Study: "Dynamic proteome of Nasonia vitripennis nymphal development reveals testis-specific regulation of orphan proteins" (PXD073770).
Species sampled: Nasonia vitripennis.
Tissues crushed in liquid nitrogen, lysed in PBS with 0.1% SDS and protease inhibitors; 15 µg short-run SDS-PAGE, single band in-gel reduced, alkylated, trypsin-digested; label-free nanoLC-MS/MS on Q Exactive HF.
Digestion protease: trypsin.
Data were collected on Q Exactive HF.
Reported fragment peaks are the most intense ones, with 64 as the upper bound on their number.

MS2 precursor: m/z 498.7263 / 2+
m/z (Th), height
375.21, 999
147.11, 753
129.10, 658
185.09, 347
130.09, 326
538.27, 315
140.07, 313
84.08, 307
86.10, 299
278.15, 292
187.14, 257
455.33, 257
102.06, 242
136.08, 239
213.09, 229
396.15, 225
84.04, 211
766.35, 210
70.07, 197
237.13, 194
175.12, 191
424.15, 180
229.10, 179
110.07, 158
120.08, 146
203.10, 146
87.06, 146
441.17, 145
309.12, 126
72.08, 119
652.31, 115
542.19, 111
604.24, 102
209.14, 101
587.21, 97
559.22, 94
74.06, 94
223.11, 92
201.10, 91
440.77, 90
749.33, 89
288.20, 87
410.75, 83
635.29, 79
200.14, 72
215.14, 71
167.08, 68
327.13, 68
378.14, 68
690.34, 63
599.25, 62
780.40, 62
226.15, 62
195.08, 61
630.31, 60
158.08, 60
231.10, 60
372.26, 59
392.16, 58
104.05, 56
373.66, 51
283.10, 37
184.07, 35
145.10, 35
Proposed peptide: ETNNYPMK, 0.99
Calculated mass: 995.4382 Da | Precursor error: -0.2 ppm | Backbone bonds with an ion: 6 of 7 | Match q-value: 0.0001 | Protein match: Uncharacterized protein (107981147, A0A7M7J0H0) | Neutral mass: 995.438 Da | Order taken from the database: E1-T2
Marked peaks:
y1 147.11
y2 278.15
y3 375.21
y4 538.27
y5 652.31
y6 766.35
b2 231.10
y1-18 129.10
y1-17 130.09
y5-17 635.29
y6-17 749.33
b2-18 213.09
b3-18 327.13
b4-18 441.17
b5-18 604.24
a1 102.06
a2 203.10
PM-28 internal 201.10
PM internal 229.10
NNY internal 392.16
imm. P 70.07
imm. T 74.06
imm. E-18 84.04
imm. K-17 84.08
imm. N 87.06
imm. M 104.05
imm. Y 136.08